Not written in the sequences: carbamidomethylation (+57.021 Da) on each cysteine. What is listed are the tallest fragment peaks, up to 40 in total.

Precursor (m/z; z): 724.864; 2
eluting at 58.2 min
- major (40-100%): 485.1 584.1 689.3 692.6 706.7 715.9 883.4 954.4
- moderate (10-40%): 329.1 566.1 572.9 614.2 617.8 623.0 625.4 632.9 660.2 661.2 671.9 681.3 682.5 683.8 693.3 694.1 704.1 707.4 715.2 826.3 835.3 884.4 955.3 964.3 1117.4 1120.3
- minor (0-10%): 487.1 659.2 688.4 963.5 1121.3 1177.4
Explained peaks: {"329.1": "y3", "485.1": "y5", "614.2": "y6", "826.3": "y8", "883.4": "y9", "954.4": "y10", "1117.4": "y11", "632.9": "y12++", "681.3": "y13++", "566.1": "b5", "623.0": "b6", "835.3": "b8", "964.3": "b9", "1120.3": "b11", "1177.4": "b12", "704.1": "b7-H2O", "715.9": "p-H2O++", "884.4": "y9 isotope", "955.3": "y10 isotope", "1121.3": "b11 isotope"}
Peptide call: SPM[Oxidation]YAGVIEGVGPR (prob. 99%)
Intensity explained: 58%
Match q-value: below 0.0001
Source protein: tRNA uridine 5-carboxymethylaminomethyl modification enzyme MnmG (mnmG, Q8XAY0)
Location: 262-275
Organism: Escherichia coli
Neutral mass: 1447.713 Da
Order not fixed by the main ion series: V7-I8, G10-V11, P13-R14

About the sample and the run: Species of origin: Escherichia coli. Peptides were generated by digestion with trypsin. Fragmentation | CID. Low-resolution MS/MS; allow 0.5 m/z on fragment masses.